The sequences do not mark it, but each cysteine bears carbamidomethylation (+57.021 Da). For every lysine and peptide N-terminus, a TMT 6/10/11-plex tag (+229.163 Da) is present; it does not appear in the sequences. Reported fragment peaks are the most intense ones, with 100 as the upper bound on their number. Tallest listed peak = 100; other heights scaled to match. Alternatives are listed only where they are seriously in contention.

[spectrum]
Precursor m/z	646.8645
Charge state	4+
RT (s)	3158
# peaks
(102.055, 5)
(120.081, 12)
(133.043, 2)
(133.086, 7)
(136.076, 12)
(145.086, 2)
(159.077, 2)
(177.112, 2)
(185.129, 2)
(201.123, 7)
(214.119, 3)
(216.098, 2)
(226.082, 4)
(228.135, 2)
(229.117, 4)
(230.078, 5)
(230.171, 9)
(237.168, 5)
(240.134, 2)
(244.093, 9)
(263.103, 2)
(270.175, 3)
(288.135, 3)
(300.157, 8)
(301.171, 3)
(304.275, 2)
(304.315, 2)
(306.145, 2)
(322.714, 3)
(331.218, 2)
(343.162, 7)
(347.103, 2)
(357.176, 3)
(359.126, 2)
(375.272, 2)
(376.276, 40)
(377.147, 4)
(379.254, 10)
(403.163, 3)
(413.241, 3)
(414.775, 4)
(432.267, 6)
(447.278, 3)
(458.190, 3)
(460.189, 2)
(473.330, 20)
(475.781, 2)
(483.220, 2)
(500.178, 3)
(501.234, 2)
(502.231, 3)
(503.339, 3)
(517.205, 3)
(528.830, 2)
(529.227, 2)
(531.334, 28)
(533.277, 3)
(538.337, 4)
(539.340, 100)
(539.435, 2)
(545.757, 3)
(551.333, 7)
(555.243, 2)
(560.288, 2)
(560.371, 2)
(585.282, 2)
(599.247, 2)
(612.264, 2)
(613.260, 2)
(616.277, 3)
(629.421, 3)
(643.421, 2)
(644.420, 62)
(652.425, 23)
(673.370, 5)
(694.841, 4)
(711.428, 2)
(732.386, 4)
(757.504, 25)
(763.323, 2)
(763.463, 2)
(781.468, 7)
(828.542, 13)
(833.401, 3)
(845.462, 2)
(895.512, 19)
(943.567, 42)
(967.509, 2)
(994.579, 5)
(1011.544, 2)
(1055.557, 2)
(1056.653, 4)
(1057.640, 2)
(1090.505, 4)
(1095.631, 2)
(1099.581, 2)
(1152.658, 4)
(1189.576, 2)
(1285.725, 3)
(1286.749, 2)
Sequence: TTVLLADINDFGTVNEIYK [very strong]
Molecular formula: C112[13C]8H192N24[15N]2O36 | Theoretical neutral mass: 2583.4202 Da | Precursor error: +3.4 ppm | Intensity explained: 74% | Cleavages seen: 17 of 18 | Neutral mass: 2583.429 Da
Peaks accounted for: imm(E) at 102.055, imm(F) at 120.081, imm(Y) at 136.076, int(GT) at 159.077, int(LA) at 185.129, int(TV) at 201.123, int(VN) at 214.119, int(NE-CO) at 216.098, int(NE-H2O) at 226.082, int(IN) at 228.135, int(DI) at 229.117, int(ND) at 230.078, intact tag at 230.171, int(NE) at 244.093, int(DF) at 263.103, y2^2 at 270.175, int(FGT-H2O) at 288.135, int(LAD) at 300.157, int(FGT) at 306.145, b1 at 331.218, int(DIN) at 343.162, int(NEI) at 357.176, y1 at 376.276, int(NDF) at 377.147, int(LLAD) at 413.241, b2 at 432.267, int(DIND) at 458.190, a3 at 503.339, b3 at 531.334, y2 at 539.340, b4 at 644.420, y3 at 652.425, b5 at 757.504, y4-H2O at 763.463, y4 at 781.468, b6 at 828.542, y5 at 895.512, b7 at 943.567, y6 at 994.579, b8 at 1056.653, y7 at 1095.631, y8 at 1152.658, b10 at 1285.725

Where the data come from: Organism(s): Rattus norvegicus. Experimental condition: material: adenohypophysis; multiplexed conditions: negative control and GnRH (gonadorelin) treated. The protein sample was treated with trypsin for digestion. These are HCD spectra acquired on Q Exactive HF.